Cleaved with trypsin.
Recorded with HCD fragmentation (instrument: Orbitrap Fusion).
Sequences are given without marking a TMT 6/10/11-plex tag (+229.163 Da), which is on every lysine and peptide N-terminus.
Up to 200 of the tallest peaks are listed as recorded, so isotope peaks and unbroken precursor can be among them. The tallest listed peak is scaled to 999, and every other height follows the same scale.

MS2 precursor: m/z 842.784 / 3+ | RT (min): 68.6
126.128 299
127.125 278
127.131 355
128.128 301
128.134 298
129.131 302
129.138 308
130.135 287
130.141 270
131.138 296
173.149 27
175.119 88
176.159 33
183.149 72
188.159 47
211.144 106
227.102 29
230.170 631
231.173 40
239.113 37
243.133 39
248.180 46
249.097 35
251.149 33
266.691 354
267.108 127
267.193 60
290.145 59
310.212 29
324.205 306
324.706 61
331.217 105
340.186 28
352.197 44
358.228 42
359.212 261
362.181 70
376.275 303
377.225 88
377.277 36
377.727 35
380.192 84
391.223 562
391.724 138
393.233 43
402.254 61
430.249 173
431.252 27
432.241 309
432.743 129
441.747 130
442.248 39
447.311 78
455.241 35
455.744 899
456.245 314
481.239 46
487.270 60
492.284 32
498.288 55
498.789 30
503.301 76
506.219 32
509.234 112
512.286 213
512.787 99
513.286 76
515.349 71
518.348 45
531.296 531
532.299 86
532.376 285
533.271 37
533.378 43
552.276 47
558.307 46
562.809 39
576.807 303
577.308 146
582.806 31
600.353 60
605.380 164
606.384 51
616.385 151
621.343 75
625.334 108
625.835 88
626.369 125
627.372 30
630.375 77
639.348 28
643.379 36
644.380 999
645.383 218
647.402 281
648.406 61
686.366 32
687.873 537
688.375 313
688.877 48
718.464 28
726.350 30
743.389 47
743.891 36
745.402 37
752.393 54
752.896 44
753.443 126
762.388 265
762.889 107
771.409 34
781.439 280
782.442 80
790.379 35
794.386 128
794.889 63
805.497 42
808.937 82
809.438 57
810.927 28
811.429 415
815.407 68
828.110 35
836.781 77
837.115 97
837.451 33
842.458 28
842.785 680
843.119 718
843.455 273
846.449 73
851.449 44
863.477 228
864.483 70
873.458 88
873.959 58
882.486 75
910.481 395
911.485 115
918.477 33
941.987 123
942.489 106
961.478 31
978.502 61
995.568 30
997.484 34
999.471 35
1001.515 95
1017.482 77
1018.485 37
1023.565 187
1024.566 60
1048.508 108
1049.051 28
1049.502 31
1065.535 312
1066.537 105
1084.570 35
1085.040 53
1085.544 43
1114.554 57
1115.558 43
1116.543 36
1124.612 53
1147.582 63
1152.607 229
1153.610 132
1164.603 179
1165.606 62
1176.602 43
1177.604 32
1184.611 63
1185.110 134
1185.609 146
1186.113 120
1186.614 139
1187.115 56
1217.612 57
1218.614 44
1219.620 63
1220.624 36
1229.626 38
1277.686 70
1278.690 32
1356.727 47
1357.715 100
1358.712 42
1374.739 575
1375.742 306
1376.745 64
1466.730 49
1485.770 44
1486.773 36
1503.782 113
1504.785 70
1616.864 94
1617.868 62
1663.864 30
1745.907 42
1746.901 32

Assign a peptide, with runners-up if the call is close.
EATLHELEPLVSDTDDRK
Confidence: very strong, 99%

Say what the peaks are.
126.128 (reporter), 127.125 (reporter), 127.131 (reporter), 128.128 (reporter), 128.134 (reporter), 129.131 (reporter), 129.138 (reporter), 130.135 (reporter), 130.141 (reporter), 131.138 (reporter), 183.149 (PL-CO internal), 211.144 (PL internal), 227.102 (EP internal), 230.170 (intact tag), 231.173 (intact tag 13C), 239.113 (HE-CO internal), 243.133 (EL internal), 249.097 (HE-H2O internal), 251.149 (LH internal), 266.691 (y2++), 267.108 (HE internal), 267.193 (y2++ 13C), 310.212 (PLV internal), 324.205 (y3++), 324.706 (y3++ 13C), 331.217 (a1), 340.186 (LEP internal), 352.197 (TLH internal), 359.212 (b1), 362.181 (LHE-H2O internal), 376.275 (y1), 377.277 (y1 13C), 380.192 (LHE internal), 391.223 (b5++), 391.724 (b5++ 13C), 402.254 (a2), 430.249 (b2), 431.252 (b2 13C), 432.241 (y5++), 432.743 (y5++ 13C), 455.744 (b6++), 456.245 (b6++ 13C), 481.239 (y6-NH3++), 503.301 (a3), 509.234 (HELE internal), 512.286 (b7++), 512.787 (b7++ 13C), 513.286 (b7++ 13C2), 515.349 (y2-NH3), 531.296 (b3), 532.299 (b3 13C), 532.376 (y2), 533.271 (y7++), 533.378 (y2 13C), 576.807 (b8++), 577.308 (b8++ 13C), 582.806 (y8++), 616.385 (a4), 625.334 (b9++), 625.835 (b9++ 13C), 626.369 (b4-H2O), 627.372 (b4-H2O 13C), 630.375 (y3-NH3), 639.348 (y9++), 644.380 (b4), 645.383 (b4 13C), 647.402 (y3), 648.406 (y3 13C), 687.873 (y10++), 688.375 (y10++ 13C), 688.877 (y10++ 13C2), 743.389 (y11-H2O++), 743.891 (y11-H2O++ 13C), 745.402 (y4-NH3), 752.393 (y11++), 752.896 (y11++ 13C), 753.443 (a5), 781.439 (b5), 782.442 (b5 13C), 808.937 (y12++), 809.438 (y12++ 13C), 836.781 (precursor-H2O+++), 837.115 (precursor-H2O+++ 13C), 837.451 (precursor-H2O+++ 13C2), 842.785 (precursor+++), 843.119 (precursor+++ 13C), 843.455 (precursor+++ 13C2), 846.449 (y5-NH3), 863.477 (y5), 864.483 (y5 13C), 873.458 (y13++), 873.959 (y13++ 13C), 882.486 (a6), 910.481 (b6), 911.485 (b6 13C), 941.987 (y14++), 942.489 (y14++ 13C), 961.478 (y6-NH3), 978.502 (y6), 995.568 (a7), 1023.565 (b7), 1024.566 (b7 13C), 1048.508 (y7-NH3), 1049.051 (y16++), 1049.502 (y7-NH3 13C), 1065.535 (y7), 1066.537 (y7 13C), 1084.570 (y17++), 1124.612 (a8), 1147.582 (y8-NH3), 1152.607 (b8), 1153.610 (b8 13C), 1164.603 (y8), 1165.606 (y8 13C), 1277.686 (y9), 1278.690 (y9 13C), 1356.727 (y10-H2O), 1357.715 (y10-NH3), 1358.712 (y10-NH3 13C), 1374.739 (y10), 1375.742 (y10 13C), 1376.745 (y10 13C2), 1485.770 (y11-H2O), 1486.773 (y11-H2O 13C), 1503.782 (y11), 1504.785 (y11 13C), 1616.864 (y12), 1617.868 (y12 13C), 1663.864 (b13), 1745.907 (y13), 1746.901 (y13 13C)

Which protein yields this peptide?
Nuclear protein MDM1 (Dmel\CG17816, A8JQV3), residues 248 to 265.